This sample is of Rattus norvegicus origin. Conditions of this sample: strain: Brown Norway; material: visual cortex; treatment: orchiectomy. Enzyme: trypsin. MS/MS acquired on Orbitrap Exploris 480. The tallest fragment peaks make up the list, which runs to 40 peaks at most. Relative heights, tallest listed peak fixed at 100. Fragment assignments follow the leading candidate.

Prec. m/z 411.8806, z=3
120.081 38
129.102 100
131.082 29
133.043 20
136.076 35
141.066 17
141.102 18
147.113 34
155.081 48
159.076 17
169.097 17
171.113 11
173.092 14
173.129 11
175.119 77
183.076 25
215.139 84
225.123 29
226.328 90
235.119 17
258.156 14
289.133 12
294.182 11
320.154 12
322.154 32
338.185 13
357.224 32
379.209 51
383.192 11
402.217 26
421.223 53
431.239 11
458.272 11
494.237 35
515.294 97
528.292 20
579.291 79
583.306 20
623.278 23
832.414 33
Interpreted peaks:
m/z 129.10: y1-H2O
m/z 133.04: a1
m/z 147.11: y1
m/z 289.13: b2
m/z 402.22: b3
m/z 832.41: y6
Candidate: C[+57.0215]KIPC[+57.0215]NWKK, 90%
Formula: C54H88N16O13S2
Theoretical neutral mass: 1232.6158 Da
Mass error: +3.4 ppm
Explained intensity: 17%
Cleavages seen: 3 of 8
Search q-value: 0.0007
Precursor neutral mass: 1232.620 Da
Order not fixed by the main ion series: C1-K2, P4-K8